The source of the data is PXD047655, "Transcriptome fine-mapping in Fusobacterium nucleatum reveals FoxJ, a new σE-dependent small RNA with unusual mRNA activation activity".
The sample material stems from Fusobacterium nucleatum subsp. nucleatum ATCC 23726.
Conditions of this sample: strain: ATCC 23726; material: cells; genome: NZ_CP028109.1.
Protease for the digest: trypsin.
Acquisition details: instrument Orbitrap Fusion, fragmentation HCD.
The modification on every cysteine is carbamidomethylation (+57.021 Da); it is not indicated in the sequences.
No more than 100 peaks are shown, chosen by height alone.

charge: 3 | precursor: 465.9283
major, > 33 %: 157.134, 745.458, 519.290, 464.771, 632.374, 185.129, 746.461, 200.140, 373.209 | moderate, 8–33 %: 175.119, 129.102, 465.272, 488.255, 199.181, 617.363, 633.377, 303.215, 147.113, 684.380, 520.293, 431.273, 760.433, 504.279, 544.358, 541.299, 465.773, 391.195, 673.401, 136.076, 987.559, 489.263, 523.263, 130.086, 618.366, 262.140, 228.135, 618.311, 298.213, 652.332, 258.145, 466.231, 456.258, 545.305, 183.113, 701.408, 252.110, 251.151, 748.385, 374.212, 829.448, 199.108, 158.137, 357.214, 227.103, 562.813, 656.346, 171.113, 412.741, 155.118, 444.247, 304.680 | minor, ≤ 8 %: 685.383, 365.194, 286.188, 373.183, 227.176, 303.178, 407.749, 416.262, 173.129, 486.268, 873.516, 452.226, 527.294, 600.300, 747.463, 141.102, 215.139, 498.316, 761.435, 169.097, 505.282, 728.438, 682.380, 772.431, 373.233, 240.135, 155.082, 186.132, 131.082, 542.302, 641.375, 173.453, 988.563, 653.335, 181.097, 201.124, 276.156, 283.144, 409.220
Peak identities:
m/z 147.113: y1 +K
m/z 303.215: y2 +R
m/z 431.273: y3 +Q
m/z 544.358: y4 +I
m/z 673.401: y5 +E
m/z 760.433: y6 +S
m/z 873.516: y7 +I
m/z 987.559: y8 +N
m/z 562.813: y9++ +H
m/z 409.220: b4
m/z 523.263: b5 +N
m/z 129.102: y1-H2O
m/z 130.086: y1-NH3
m/z 286.188: y2-NH3
m/z 131.082: a2
m/z 761.435: y6 isotope
m/z 988.563: y8 isotope
Potential peptides:
* ASLHNISEIQRK (confidence 99%)
Mods: none; Molecular formula: C59H102N20O19; Calculated monoisotopic mass: 1394.7630 Da; Intensity explained: 16%; Bonds covered: 9 of 11; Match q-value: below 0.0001; Protein's organism: Fusobacterium nucleatum; Measured neutral mass: 1394.763 Da